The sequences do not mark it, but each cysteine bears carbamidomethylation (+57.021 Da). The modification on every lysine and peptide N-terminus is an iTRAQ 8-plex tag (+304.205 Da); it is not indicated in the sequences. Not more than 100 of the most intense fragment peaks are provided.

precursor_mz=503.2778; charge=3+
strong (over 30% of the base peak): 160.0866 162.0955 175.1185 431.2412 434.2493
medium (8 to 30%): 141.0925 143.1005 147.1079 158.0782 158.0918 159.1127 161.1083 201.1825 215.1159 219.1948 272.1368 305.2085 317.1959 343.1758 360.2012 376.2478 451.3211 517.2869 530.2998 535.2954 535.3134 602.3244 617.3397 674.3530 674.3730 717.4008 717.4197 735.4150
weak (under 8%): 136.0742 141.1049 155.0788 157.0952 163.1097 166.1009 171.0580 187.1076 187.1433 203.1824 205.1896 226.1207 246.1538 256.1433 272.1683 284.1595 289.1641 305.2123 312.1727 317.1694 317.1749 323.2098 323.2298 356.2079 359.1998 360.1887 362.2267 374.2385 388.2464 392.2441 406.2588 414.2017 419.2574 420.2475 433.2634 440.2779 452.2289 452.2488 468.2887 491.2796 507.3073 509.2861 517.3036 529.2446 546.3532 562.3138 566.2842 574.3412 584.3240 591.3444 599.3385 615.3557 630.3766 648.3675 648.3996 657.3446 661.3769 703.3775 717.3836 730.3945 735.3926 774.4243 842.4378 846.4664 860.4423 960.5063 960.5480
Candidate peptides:
  ETLSVGSVAAGGR - highly likely
Modified residues: only the fixed ones
Molecular formula: C56[13C]7H110N19[15N]O22
Precursor mass error: -12.8 ppm
Bond coverage: 11 of 12
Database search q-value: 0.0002
Organism: Mus musculus
Observed mass: 1506.812 Da
Residues the ladder does not order: none
Explained peaks:
| m/z | ion |
|---|---|
| 175.1185 | y1 |
| 289.1641 | y3 |
| 360.2012 | y4 |
| 431.2412 | y5 |
| 530.2998 | y6 |
| 617.3397 | y7 |
| 674.3530 | y8 |
| 860.4423 | y10 |
| 434.2493 | b1 |
| 535.2954 | b2 |
| 648.3996 | b3 |
| 735.4150 | b4 |
| 158.0918 | y1-NH3 |
| 215.1159 | y2-NH3 |
| 272.1368 | y3-NH3 |
| 343.1758 | y4-NH3 |
| 414.2017 | y5-NH3 |
| 657.3446 | y8-NH3 |
| 842.4378 | y10-H2O |
| 517.2869 | b2-H2O |
| 630.3766 | b3-H2O |
| 717.4008 | b4-H2O |
| 960.5480 | b7-H2O |
| 406.2588 | a1 |
| 507.3073 | a2 |
| 305.2123 | whole tag |

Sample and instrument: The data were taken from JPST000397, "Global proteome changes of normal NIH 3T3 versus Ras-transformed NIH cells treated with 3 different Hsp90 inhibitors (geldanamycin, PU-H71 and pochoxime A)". Sample organism: Mus musculus. Protein cleavage by trypsin. The instrument was TripleTOF 5600.